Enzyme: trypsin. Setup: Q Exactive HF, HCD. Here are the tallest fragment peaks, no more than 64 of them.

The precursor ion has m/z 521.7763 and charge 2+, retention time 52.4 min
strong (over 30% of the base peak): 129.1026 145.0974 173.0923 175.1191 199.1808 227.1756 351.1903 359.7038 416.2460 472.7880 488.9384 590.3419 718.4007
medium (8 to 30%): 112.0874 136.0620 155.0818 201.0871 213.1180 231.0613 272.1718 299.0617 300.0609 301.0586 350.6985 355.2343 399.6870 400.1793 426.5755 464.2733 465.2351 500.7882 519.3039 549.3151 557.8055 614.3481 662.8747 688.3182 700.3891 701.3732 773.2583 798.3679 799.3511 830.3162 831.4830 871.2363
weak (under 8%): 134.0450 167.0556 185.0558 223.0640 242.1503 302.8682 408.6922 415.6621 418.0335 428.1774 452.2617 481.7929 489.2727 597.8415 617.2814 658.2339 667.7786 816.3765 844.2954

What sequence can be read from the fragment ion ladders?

The precursor's neutral mass is 1041.538 Da, given m/z 521.7763 and charge 2+.

y series (read from the C-terminus; start 19.018, water plus a proton):
y1 175.1191: +156.1013 = R
y(n) 617.2814: +442.1623 = a gap (residues unknown)
y(n) 688.3182: +71.0368 = A
y(n) 816.3765: +128.0583 = Q
Intact peptide (MH+) less the final y ion: 226.17 = perhaps L/I + L/I

The b series goes from the N-terminus, and its starting value is a proton (1.007):
b2 227.1756: +226.1683 = perhaps L/I + L/I
b3 355.2343: +128.0587 = Q

Reading, N- to C-terminus: {226.1683}QA{442.1623}R (unresolved stretches are given as masses).

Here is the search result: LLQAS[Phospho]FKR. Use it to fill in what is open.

LL weighs 226.168, for the gap of 226.1683.
S[Phospho]FK weighs 442.162, for the gap of 442.1623.
The peptide's calculated mass is 1041.537 Da.

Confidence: 99%
Assignments: 175.1191 (y1) | 617.2814 (y4) | 688.3182 (y5) | 816.3765 (y6) | 408.6922 (y6++) | 465.2351 (y7++) | 227.1756 (b2) | 355.2343 (b3) | 519.3039 (y4-H3PO4) | 590.3419 (y5-H3PO4) | 718.4007 (y6-H3PO4) | 798.3679 (y6-H2O) | 799.3511 (y6-NH3) | 359.7038 (y6-H3PO4++) | 399.6870 (y6-H2O++) | 400.1793 (y6-NH3++) | 831.4830 (y7-H3PO4) | 416.2460 (y7-H3PO4++) | 199.1808 (a2) | 472.7880 (parent-H3PO4++) | 242.1503 (LQ internal) | 112.0874 (imm(R-NH3))